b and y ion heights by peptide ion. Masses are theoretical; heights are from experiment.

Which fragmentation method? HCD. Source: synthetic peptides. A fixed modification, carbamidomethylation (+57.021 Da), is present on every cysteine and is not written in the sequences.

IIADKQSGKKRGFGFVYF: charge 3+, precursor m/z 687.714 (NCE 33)
166.086 83 y1
227.175 43 b2
298.213 8 b3
329.150 79 y2
413.239 8 b4
541.334 2 b5
613.372 2 b11(2+)
669.393 10 b6
743.928 4 b14(2+)
817.462 66 b15(2+)
824.952 18 y14(2+)
866.996 100 b16(2+)
882.465 9 y15(2+)
917.984 61 y16(2+)
948.528 33 b17(2+)
974.526 14 y17(2+)
1392.742 5 y12

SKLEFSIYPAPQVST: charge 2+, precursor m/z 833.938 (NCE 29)
120.066 7 y1
207.098 22 y2
216.134 11 b2
306.166 6 y3
329.218 5 b3
434.225 5 y4
458.261 11 b4
484.758 1 b8(2+)
531.277 100 y5
533.284 3 b9(2+)
568.803 3 b10(2+)
602.314 7 y6
605.329 20 b5
617.329 7 b11(2+)
681.359 13 b12(2+)
692.361 13 b6
699.367 54 y7
730.893 7 b13(2+)
774.409 3 b14(2+)
805.445 41 b7
862.430 45 y8
968.509 61 b8
1062.547 1 y10
1065.562 4 b9
1136.599 89 b10
1233.651 2 b11
1361.710 23 b12
1460.778 9 b13

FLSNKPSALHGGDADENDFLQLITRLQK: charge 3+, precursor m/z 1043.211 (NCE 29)
147.113 7 y1
261.160 19 b2
462.235 10 b4
544.357 10 y4
590.330 15 b5
630.395 9 y10(2+)
645.404 23 y5
662.836 12 b13(2+)
755.868 11 b15(2+)
758.488 25 y6
809.452 8 y13(2+)
820.389 8 b16(2+)
871.572 27 y7
902.484 13 y15(2+)
934.924 30 b18(2+)
958.536 15 b9
999.631 34 y8
1008.458 10 b19(2+)
1017.019 18 y18(2+)
1065.000 17 b20(2+)
1085.548 20 y19(2+)
1095.595 9 b10
1112.715 15 y9
1129.030 15 b21(2+)
1185.572 9 b22(2+)
1221.125 8 y22(2+)
1259.783 13 y10
1269.651 100 y23(2+)
1390.720 9 y25(2+)
1434.236 10 y26(2+)
1488.853 9 y12

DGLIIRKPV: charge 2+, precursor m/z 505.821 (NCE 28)
118.086 4 y1
173.056 5 b2
215.139 52 y2
286.140 51 b3
306.713 2 y5(2+)
343.234 7 y3
363.255 28 y6(2+)
399.224 15 b4
419.797 29 y7(2+)
447.282 12 b8(2+)
448.308 49 y8(2+)
499.335 26 y4
512.308 3 b5
612.419 100 y5
668.409 7 b6
725.503 74 y6
796.504 53 b7
838.587 6 y7
895.609 3 y8

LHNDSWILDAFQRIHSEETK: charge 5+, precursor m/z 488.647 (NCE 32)
147.113 14 y1
248.160 28 y2
251.150 26 b2
365.193 5 b3
377.203 4 y3
425.554 3 y10(3+)
449.233 11 y11(3+)
480.220 13 b4
487.576 16 y12(3+)
506.246 3 y4
525.271 28 y13(3+)
562.965 5 y14(3+)
564.294 16 y9(2+)
567.252 27 b5
593.278 15 y5
637.828 22 y10(2+)
673.347 56 y11(2+)
730.337 7 y6
730.860 100 y12(2+)
731.355 81 b18(3+)
753.331 29 b6
787.402 36 y13(2+)
999.522 3 y8

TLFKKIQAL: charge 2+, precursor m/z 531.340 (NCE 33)
132.102 28 y1
203.139 24 y2
215.139 81 b2
331.198 7 y3
350.739 1 y6(2+)
362.207 7 b3
366.244 1 b6(2+)
424.274 53 y7(2+)
430.274 4 b7(2+)
444.282 4 y4
465.792 5 b8(2+)
480.816 26 y8(2+)
490.302 3 b4
572.377 36 y5
618.397 8 b5
700.472 49 y6
731.481 13 b6
847.540 100 y7
859.540 10 b7
930.577 1 b8
960.624 3 y8

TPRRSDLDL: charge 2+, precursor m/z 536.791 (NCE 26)
132.102 2 y1
247.129 3 y2
299.675 1 b5(2+)
357.188 41 b6(2+)
413.730 5 b7(2+)
437.741 2 y7(2+)
471.244 100 b8(2+)
486.267 5 y8(2+)

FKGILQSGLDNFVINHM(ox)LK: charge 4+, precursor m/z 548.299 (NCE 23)
147.113 1 y1
276.171 4 b2
280.184 4 b5(2+)
329.671 1 y5(2+)
344.213 17 b6(2+)
386.213 1 y6(2+)
387.729 4 b7(2+)
407.232 4 y3
416.240 1 b8(2+)
435.747 2 y7(2+)
446.276 10 b4
453.908 2 y11(3+)
472.782 1 b9(2+)
472.915 3 y12(3+)
501.926 11 y13(3+)
509.281 2 y8(2+)
530.295 2 b10(2+)
544.291 36 y4
544.612 6 y14(3+)
559.360 17 b5
566.303 8 y9(2+)
582.307 3 y15(3+)
587.317 1 b11(2+)
623.816 30 y10(2+)
639.008 1 y17(3+)
658.334 5 y5
660.851 1 b12(2+)
680.358 17 y11(2+)
681.707 2 y18(3+)
682.028 2 b18(3+)
687.419 6 b6
708.869 40 y12(2+)
752.385 100 y13(2+)
771.418 6 y6
774.451 1 b7
816.414 7 y14(2+)
831.472 4 b8
870.487 3 y7
872.956 1 y15(2+)

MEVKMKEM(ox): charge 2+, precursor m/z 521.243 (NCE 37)
166.053 44 y1
261.090 100 b2
295.096 13 y2
341.667 11 y5(2+)
360.159 6 b3
391.201 9 y6(2+)
423.191 43 y3
438.720 2 b7(2+)
455.722 4 y7(2+)
488.254 8 b4
554.231 68 y4
682.326 53 y5
781.395 30 y6
876.432 2 b7
910.437 12 y7

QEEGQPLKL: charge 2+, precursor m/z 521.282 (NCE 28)
132.102 14 y1
258.108 11 b2
260.197 59 y2
373.281 5 y3
387.151 4 b3
392.732 2 y7(2+)
444.173 19 b4
455.735 10 b8(2+)
470.334 100 y4
572.231 9 b5
598.392 2 y5
655.414 23 y6
669.284 2 b6
782.368 8 b7
784.456 32 y7
910.463 1 b8
913.499 8 y8